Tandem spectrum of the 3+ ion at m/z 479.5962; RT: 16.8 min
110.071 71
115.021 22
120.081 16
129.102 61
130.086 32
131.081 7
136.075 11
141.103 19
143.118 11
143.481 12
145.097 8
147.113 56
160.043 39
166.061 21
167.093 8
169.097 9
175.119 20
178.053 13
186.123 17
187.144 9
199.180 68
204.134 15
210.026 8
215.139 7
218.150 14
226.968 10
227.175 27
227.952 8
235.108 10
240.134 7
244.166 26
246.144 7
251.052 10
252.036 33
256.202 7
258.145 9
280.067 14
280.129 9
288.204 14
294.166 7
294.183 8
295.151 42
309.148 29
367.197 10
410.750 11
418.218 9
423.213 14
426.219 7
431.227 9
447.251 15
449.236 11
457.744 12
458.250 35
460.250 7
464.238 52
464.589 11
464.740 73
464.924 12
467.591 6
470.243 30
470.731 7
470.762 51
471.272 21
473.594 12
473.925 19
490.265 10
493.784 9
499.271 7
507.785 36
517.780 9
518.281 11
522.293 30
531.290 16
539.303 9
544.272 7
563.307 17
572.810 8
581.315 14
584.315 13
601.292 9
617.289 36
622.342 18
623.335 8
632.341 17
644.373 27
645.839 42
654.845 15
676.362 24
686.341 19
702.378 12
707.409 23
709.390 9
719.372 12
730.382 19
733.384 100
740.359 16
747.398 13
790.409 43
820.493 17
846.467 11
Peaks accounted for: 110.071 (imm H), 120.081 (imm F), 129.102 (y1-H2O), 130.086 (y1-NH3), 147.113 (y1), 258.145 (y2-H2O), 294.166 (b2), 309.148 (b5++), 410.750 (y6++), 423.213 (b3), 458.250 (b7++), 470.762 (y7-NH3++), 473.594 (p-H2O+++), 473.925 (p-NH3+++), 499.271 (b8-NH3++), 507.785 (b8++), 522.293 (y4), 563.307 (y9-H2O++), 572.810 (b9-NH3++), 581.315 (b9++), 617.289 (b5), 645.839 (b10++), 702.378 (a6), 707.409 (y5), 730.382 (b6), 820.493 (y6)
Sequence: RHEGHLK[Carbamidomethyl]VFEK [fairly high]
PTMs: carbamidomethylation on K7; Molecular formula: C64H101N21O17; Calculated mass: 1435.7684 Da; Mass error: -1.2 ppm; Intensity explained: 35%; Cleavages seen: 8 of 10; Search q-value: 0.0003; Species: Caenorhabditis elegans; Neutral mass: 1435.767 Da

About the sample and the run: Derived from Caenorhabditis elegans. The sample: treatment: BS3 cross-linking; dose: 0.5 mM BS3; extract: in-gel trypsin digest of cross-linked bands. Peptides were generated by digestion with trypsin. Data acquired on Orbitrap Ascend.